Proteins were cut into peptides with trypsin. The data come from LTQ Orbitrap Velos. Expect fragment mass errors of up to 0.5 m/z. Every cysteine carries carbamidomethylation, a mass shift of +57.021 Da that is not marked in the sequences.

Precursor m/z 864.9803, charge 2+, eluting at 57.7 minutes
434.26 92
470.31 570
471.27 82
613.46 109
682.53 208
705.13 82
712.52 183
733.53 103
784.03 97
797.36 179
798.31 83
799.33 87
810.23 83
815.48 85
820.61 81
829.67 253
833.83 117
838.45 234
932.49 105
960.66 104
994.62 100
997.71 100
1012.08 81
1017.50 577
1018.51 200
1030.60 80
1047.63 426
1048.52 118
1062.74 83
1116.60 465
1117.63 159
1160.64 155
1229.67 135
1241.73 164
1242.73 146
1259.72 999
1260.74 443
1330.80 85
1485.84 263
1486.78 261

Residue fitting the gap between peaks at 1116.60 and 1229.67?
Delta = 113.07; match: leucine or isoleucine (L/I) (residue mass 113.08).

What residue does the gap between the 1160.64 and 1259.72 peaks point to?
The residue mass of valine (V) is 99.07, which matches the gap of 99.08.

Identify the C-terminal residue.
Lysine, K.

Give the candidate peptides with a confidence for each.
KGVNTLVGYDLVPEPK
Estimated probability: 99%

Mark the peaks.
470.31 y4+ | 471.27 y4+ iso1 | 613.46 b6+ | 682.53 y6+ | 712.52 b7+ | 797.36 y7+ | 798.31 y7+ iso1 | 932.49 b9+ | 960.66 y8+ | 1017.50 y9+ | 1018.51 y9+ iso1 | 1030.60 b10-NH3+ | 1047.63 b10+ | 1048.52 b10+ iso1 | 1116.60 y10+ | 1117.63 y10+ iso1 | 1160.64 b11+ | 1229.67 y11+ | 1241.73 b12-H2O+ | 1259.72 b12+ | 1260.74 b12+ iso1 | 1330.80 y12+ | 1485.84 b14+ | 1486.78 b14+ iso1

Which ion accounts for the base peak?
m/z 1259.72 represents b12+, namely the first 12 residues (KGVNTLVGYDLV), charge 1+.

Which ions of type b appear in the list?
b6, b7, b9, b10, b11, b12 and b14.

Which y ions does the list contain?
y4, y6, y7, y8, y9, y10, y11 and y12.